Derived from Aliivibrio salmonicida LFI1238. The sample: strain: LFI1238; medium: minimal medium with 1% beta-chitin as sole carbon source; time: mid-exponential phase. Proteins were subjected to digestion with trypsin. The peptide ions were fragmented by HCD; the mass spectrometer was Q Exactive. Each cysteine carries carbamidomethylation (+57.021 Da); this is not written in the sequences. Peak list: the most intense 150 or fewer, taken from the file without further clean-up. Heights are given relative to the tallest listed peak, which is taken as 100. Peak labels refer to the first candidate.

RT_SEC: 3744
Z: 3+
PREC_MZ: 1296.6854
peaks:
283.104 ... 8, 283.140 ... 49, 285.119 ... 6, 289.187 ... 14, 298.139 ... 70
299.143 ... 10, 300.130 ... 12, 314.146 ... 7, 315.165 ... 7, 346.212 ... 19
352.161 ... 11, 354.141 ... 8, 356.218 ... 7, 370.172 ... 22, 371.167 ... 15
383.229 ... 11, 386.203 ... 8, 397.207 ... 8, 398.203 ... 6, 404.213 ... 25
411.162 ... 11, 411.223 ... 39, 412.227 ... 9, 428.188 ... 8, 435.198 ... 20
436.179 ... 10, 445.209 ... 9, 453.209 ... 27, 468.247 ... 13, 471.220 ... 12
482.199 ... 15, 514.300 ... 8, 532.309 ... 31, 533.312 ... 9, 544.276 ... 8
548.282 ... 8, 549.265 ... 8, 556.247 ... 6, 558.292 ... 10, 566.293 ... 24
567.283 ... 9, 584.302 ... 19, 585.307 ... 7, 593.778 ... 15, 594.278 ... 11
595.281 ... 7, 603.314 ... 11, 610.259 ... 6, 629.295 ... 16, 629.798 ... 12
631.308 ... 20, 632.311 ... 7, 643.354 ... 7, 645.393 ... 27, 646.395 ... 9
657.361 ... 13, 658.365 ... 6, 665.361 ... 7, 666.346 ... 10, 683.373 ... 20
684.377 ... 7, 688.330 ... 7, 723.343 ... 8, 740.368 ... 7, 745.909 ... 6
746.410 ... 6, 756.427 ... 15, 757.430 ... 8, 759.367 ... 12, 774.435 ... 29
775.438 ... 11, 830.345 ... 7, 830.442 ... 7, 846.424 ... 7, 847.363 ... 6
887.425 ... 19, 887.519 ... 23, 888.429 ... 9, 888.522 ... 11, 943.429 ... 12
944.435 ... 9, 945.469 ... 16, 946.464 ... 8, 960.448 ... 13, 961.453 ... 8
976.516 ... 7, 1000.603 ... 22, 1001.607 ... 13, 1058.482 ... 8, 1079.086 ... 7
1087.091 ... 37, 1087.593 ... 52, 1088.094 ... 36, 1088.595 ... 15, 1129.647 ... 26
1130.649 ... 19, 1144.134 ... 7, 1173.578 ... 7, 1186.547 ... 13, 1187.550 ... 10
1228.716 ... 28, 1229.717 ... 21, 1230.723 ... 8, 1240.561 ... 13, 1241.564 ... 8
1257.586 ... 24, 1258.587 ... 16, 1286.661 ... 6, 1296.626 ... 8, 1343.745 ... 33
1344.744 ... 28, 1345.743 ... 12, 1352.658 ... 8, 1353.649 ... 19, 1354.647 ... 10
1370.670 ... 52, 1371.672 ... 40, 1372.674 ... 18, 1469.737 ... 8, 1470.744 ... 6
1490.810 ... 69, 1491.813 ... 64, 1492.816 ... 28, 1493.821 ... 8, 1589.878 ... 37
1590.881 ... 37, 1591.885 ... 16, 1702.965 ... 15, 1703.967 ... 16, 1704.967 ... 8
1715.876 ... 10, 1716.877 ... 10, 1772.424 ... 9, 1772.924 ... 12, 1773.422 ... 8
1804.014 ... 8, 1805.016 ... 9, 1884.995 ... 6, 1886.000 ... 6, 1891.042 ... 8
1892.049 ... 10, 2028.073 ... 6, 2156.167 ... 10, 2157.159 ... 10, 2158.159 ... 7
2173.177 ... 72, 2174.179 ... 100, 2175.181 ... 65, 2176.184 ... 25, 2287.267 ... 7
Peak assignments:
- 283.140: internal PAN
- 289.187: y3
- 298.139: internal PAE
- 299.143: internal PAE isotope
- 300.130: internal QGN
- 314.146: internal NQA
- 315.165: internal KDA
- 346.212: b3
- 356.218: internal ELL
- 370.172: internal PANS
- 371.167: internal AQGN
- 386.203: y4-H2O
- 397.207: internal VPAE
- 404.213: y4
- 411.223: internal PAEL
- 412.227: internal PAEL isotope
- 428.188: internal QGNQ
- 468.247: internal PAELG
- 471.220: internal PANST
- 514.300: b5
- 532.309: y5
- 533.312: y5 isotope
- 584.302: internal PANSTL
- 585.307: internal PANSTL isotope
- 631.308: internal PAELGY
- 632.311: internal PAELGY isotope
- 645.393: y6
- 646.395: y6 isotope
- 745.909: y13++
- 746.410: y13++ isotope
- 756.427: b7
- 757.430: b7 isotope
- 774.435: y7
- 775.438: y7 isotope
- 887.519: y8
- 888.522: y8 isotope
- 976.516: b9
- 1000.603: y9
- 1001.607: y9 isotope
- 1087.091: y20++
- 1087.593: y20++ isotope
- 1088.094: y20++ 2nd isotope
- 1088.595: y20++ 3rd isotope
- 1129.647: y10
- 1130.649: y10 isotope
- 1228.716: y11
- 1229.717: y11 isotope
- 1230.723: y11 2nd isotope
- 1343.745: y12
- 1344.744: y12 isotope
- 1345.743: y12 2nd isotope
- 1490.810: y13
- 1491.813: y13 isotope
- 1492.816: y13 2nd isotope
- 1493.821: y13 3rd isotope
- 1589.878: y14
- 1590.881: y14 isotope
- 1591.885: y14 2nd isotope
- 1702.965: y15
- 1703.967: y15 isotope
- 1704.967: y15 2nd isotope
- 1715.876: b17
- 1716.877: b17 isotope
- 1804.014: y16
- 1805.016: y16 isotope
- 1891.042: y17
- 1892.049: y17 isotope
- 2156.167: y20-NH3
- 2157.159: y20-NH3 isotope
- 2158.159: y20-NH3 2nd isotope
- 2173.177: y20
- 2174.179: y20 isotope
- 2175.181: y20 2nd isotope
- 2176.184: y20 3rd isotope
Putative peptide: FVVPAELGYGAQGNQAIPANSTLVFDVELLEIKDAAK (0.99)
Mods: none
Precursor error: -0.3 ppm
Matched intensity: 65%
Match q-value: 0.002
Protein match: Peptidyl-prolyl cis-trans isomerase (fkpA, B6EPR0)
Protein positions: 225-261
Taxon: Aliivibrio salmonicida
Neutral mass: 3887.034 Da